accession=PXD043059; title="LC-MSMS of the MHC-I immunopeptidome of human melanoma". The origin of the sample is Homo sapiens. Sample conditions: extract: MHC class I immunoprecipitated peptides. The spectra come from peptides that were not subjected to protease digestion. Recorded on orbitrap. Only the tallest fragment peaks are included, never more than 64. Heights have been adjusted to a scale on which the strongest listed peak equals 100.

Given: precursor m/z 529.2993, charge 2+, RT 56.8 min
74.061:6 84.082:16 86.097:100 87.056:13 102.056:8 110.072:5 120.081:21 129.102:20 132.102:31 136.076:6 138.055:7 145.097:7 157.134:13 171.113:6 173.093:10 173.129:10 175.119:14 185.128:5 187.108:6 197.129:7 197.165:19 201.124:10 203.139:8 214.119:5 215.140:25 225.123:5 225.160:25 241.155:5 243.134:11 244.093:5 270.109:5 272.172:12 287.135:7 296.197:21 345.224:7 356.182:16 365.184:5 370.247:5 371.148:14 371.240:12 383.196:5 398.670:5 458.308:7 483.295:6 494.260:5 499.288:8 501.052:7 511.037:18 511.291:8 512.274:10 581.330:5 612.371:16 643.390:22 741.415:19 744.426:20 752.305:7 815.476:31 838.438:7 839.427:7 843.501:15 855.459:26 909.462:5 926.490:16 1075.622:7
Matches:
1) KLQEIENAI	firm
Modifications: none
Formula: C46H80N12O16
Mass error: +2.4 ppm
Matched intensity: 38%
Bond coverage: 6 of 8
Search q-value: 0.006
Fragment ions: 84.082 = Imm-K-17 | 86.097 = Imm-L/I | 87.056 = Imm-N | 102.056 = Imm-E | 132.102 = y1 | 185.128 = y2-18 | 203.139 = y2 | 225.160 = b2-17 | 370.247 = b3 | 499.288 = b4 | 612.371 = b5 | 741.415 = b6 | 838.438 = b7-17 | 855.459 = b7 | 909.462 = b8-17 | 926.490 = b8